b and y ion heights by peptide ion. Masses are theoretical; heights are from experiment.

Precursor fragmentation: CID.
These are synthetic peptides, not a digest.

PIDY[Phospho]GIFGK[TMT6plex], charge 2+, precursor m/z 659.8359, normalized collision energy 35
211.144 | 2 b2,
326.171 | 11 b3,
376.276 | 21 y1,
433.297 | 71 y2,
554.768 | 4 y7^2+,
569.201 | 13 b4,
580.366 | 100 y3,
611.310 | 20 y8^2+,
626.222 | 18 b5,
693.450 | 10 y4,
739.306 | 37 b6,
750.471 | 22 y5,
886.375 | 19 b7,
943.396 | 5 b8,
993.501 | 11 y6,
1108.528 | 21 y7

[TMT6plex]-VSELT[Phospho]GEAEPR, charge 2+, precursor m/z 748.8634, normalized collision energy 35
272.172 | 63 y2,
301.151 | 5 y5^2+,
329.239 | 10 b1,
329.661 | 1 y6^2+,
401.214 | 7 y3,
416.271 | 4 b2,
472.251 | 28 y4,
545.313 | 14 b3,
584.748 | 2 y10^2+,
601.294 | 3 y5,
658.397 | 100 b4,
839.329 | 4 y7,
896.433 | 8 b6,
952.414 | 5 y8,
1025.475 | 22 b7,
1081.456 | 1 y9,
1096.512 | 8 b8,
1168.488 | 8 y10,
1225.555 | 44 b9,
1322.608 | 3 b10

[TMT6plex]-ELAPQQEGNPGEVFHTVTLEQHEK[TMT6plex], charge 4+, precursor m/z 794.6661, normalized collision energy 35
321.692 | 2 y3^2+,
359.213 | 4 b1,
376.276 | 15 y1,
385.722 | 2 y4^2+,
450.243 | 2 y5^2+,
472.297 | 8 b2,
484.267 | 2 y10^3+,
505.318 | 10 y2,
533.289 | 3 y11^3+,
543.334 | 49 b3,
557.309 | 3 y7^2+,
566.312 | 3 y12^3+,
606.843 | 4 y8^2+,
609.326 | 3 y13^3+,
628.334 | 4 y14^3+,
640.387 | 4 b4,
642.377 | 10 y3,
657.367 | 12 y9^2+,
660.684 | 75 y15^3+,
698.699 | 11 y16^3+,
717.706 | 11 y17^3+,
725.896 | 12 y10^2+,
760.720 | 7 y18^3+,
768.445 | 25 b5,
770.436 | 10 y4,
799.430 | 5 y11^2+,
803.406 | 3 y19^3+,
846.093 | 4 y20^3+,
848.965 | 13 y12^2+,
878.443 | 12 y21^3+,
891.115 | 6 b22^3+,
896.504 | 11 b6,
899.478 | 6 y5,
902.122 | 4 y22^3+,
913.486 | 13 y13^2+,
931.965 | 5 b15^2+,
934.130 | 10 b23^3+,
939.817 | 2 y23^3+,
941.997 | 16 y14^2+,
982.489 | 8 b16^2+,
990.523 | 100 y15^2+,
1012.562 | 4 y6,
1025.547 | 7 b7,
1032.023 | 2 b17^2+,
1047.545 | 4 y16^2+,
1076.055 | 13 y17^2+,
1082.568 | 8 b8,
1113.610 | 10 y7,
1139.089 | 1 b19^2+,
1140.577 | 8 y18^2+,
1196.611 | 23 b9,
1203.611 | 7 b20^2+,
1204.606 | 4 y19^2+,
1212.679 | 5 y8,
1267.640 | 4 b21^2+,
1268.635 | 2 y20^2+,
1313.726 | 2 y9,
1450.785 | 1 y10

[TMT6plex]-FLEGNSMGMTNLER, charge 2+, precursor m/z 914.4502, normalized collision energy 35
304.162 | 2 y2,
377.239 | 40 b1,
417.246 | 4 y3,
490.323 | 34 b2,
531.289 | 6 y4,
619.365 | 69 b3,
632.336 | 13 y5,
676.387 | 13 b4,
763.377 | 10 y6,
790.430 | 28 b5,
820.398 | 26 y7,
877.462 | 23 b6,
951.439 | 18 y8,
1008.502 | 21 b7,
1038.471 | 24 y9,
1065.524 | 25 b8,
1152.514 | 12 y10,
1196.564 | 19 b9,
1209.535 | 100 y11,
1297.612 | 9 b10,
1338.578 | 43 y12,
1411.655 | 11 b11,
1451.662 | 39 y13,
1524.739 | 7 b12,
1653.781 | 22 b13

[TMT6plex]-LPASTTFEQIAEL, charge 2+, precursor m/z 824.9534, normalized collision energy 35
261.145 | 8 y2,
332.182 | 15 y3,
343.254 | 100 b1,
445.266 | 15 y4,
511.344 | 31 b3,
573.324 | 23 y5,
598.376 | 15 b4,
699.424 | 31 b5,
702.367 | 92 y6,
800.472 | 46 b6,
947.540 | 69 b7,
950.483 | 15 y8,
1051.531 | 8 y9,
1076.583 | 54 b8,
1138.563 | 15 y10,
1204.641 | 54 b9,
1306.652 | 77 y12,
1317.725 | 54 b10,
1388.762 | 23 b11

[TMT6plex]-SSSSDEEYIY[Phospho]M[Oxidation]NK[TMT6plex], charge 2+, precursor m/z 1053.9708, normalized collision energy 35
317.202 | 4 b1,
376.276 | 12 y1,
404.234 | 6 b2,
490.319 | 10 y2,
491.266 | 8 b3,
578.298 | 7 b4,
578.769 | 1 y6^2+,
637.354 | 7 y3,
693.325 | 100 b5,
822.368 | 24 b6,
852.357 | 1 y11^2+,
880.384 | 23 y4,
895.873 | 4 y12^2+,
951.410 | 56 b7,
993.468 | 12 y5,
1114.474 | 24 b8,
1156.531 | 23 y6,
1227.558 | 34 b9,
1285.574 | 5 y7,
1414.616 | 18 y8,
1470.588 | 13 b10,
1529.643 | 5 y9,
1616.675 | 4 y10,
1617.623 | 7 b11,
1703.707 | 3 y11,
1731.666 | 7 b12,
1790.739 | 5 y12

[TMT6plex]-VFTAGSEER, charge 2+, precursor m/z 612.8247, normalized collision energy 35
175.119 | 7 y1,
304.162 | 83 y2,
329.239 | 31 b1,
448.709 | 4 y8^2+,
476.307 | 16 b2,
520.236 | 3 y4,
577.355 | 29 b3,
648.392 | 27 b4,
705.413 | 15 b5,
749.342 | 17 y7,
792.445 | 17 b6,
896.411 | 69 y8,
921.488 | 100 b7,
1050.531 | 35 b8

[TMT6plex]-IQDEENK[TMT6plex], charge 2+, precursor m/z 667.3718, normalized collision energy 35
343.254 | 20 b1,
374.706 | 1 y4^2+,
376.276 | 32 y1,
471.313 | 14 b2,
490.319 | 29 y2,
496.248 | 2 y6^2+,
586.340 | 100 b3,
619.361 | 23 y3,
715.382 | 16 b4,
748.404 | 77 y4,
844.425 | 17 b5,
863.431 | 13 y5,
958.468 | 11 b6,
991.489 | 26 y6